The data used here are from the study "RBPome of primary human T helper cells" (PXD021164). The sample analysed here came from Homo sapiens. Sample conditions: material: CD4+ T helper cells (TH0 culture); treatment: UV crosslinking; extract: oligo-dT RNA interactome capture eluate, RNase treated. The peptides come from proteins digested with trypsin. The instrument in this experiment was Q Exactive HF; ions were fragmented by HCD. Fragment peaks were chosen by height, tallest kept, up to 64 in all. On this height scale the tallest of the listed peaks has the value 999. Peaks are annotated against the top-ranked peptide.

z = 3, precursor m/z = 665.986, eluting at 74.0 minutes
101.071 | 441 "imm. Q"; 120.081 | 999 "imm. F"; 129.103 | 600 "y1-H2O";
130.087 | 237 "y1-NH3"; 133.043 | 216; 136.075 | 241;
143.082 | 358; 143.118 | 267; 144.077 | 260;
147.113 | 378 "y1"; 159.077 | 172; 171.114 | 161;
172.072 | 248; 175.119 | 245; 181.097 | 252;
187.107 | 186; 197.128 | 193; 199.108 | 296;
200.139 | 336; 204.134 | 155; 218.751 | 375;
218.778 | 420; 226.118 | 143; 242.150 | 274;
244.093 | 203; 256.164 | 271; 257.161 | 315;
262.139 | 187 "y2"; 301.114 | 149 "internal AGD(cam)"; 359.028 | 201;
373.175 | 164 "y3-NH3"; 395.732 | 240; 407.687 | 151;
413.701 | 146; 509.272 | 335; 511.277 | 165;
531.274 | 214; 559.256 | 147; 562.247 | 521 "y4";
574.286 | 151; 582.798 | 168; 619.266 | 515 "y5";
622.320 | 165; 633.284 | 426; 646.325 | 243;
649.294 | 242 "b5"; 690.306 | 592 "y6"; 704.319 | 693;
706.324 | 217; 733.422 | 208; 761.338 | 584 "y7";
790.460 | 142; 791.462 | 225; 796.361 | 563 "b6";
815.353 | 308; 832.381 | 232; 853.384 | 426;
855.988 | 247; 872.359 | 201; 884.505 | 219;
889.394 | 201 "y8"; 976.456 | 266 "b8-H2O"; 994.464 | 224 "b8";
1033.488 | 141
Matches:
* FSREEFPTLQAAGD(cam)QDK - 0.55